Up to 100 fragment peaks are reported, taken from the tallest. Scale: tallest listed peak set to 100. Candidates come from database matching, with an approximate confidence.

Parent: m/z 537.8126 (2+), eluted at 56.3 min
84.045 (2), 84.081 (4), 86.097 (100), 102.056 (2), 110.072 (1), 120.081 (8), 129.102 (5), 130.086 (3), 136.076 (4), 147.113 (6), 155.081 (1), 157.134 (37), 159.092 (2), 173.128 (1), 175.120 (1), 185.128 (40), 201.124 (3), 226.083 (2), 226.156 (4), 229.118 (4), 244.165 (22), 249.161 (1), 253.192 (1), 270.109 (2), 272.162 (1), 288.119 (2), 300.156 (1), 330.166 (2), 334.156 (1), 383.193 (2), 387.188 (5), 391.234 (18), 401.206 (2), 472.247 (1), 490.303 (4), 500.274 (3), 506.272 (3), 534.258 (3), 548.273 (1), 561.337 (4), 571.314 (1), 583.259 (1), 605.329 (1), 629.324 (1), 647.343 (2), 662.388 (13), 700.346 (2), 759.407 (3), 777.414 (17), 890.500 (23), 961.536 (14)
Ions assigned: Imm-K-17 84.081 | Imm-L/I 86.097 | Imm-F 120.081 | y1-18 129.102 | y1-17 130.086 | y1 147.113 | a2 157.134 | b2 185.128 | int LD-28 201.124 | y2-18 226.156 | int LD 229.118 | y2 244.165 | int DTA-18 270.109 | int TAV 272.162 | int DTA 288.119 | int ALD 300.156 | int LDT 330.166 | int DTAV 387.188 | y3 391.234 | int ALDT 401.206 | y4 490.303 | y5 561.337 | y6 662.388 | y7-18 759.407 | y7 777.414 | y8 890.500 | y9 961.536
Top candidate: IALDTAVFPK, confident, 99%
Chemical formula: C51H83N11O14 | Theoretical neutral mass: 1073.6121 Da | Precursor mass error: -1.3 ppm | Matched intensity: 89% | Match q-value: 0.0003 | Taxon: Sordaria macrospora | Peptide ends: one end was not made by the enzyme

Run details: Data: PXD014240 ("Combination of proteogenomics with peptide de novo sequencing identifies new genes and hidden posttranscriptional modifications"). Species sampled: Sordaria macrospora. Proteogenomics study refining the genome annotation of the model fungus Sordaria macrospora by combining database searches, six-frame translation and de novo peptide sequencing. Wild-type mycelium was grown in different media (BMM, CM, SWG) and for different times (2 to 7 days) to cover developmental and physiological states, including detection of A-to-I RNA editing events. The sample: strain: R19027 (wild type); genotype: wild type; genome: PRJNA391581; material: mycelium; time: 7 days; medium: BMM liquid medium; method: trypsin digestion, pH 8. Protease: trypsin.